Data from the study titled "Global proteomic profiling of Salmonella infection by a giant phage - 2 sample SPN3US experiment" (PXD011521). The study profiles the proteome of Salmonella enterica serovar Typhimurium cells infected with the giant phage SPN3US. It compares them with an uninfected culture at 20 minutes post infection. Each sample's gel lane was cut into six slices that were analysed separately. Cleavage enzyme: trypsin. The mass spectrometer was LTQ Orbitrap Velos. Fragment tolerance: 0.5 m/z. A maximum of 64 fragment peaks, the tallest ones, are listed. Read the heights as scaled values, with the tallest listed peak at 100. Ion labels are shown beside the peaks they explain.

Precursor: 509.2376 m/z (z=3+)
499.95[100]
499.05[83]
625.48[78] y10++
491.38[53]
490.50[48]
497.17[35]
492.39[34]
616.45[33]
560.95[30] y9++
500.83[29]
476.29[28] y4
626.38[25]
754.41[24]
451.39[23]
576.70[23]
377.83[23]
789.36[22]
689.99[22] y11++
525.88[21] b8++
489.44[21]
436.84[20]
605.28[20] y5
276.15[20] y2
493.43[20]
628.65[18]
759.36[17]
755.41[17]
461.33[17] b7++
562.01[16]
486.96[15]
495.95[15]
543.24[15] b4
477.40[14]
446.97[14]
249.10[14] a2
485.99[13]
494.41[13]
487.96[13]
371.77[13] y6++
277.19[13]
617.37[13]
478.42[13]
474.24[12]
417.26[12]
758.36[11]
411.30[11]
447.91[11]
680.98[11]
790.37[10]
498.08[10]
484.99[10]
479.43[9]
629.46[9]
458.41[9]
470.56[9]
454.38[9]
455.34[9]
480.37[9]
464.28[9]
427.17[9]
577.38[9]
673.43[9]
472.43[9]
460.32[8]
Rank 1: FEEHLQHEAETR - high, 99%
Elemental formula: C65H96N20O23
Share of listed intensity explained: 21%
Measured neutral mass: 1524.691 Da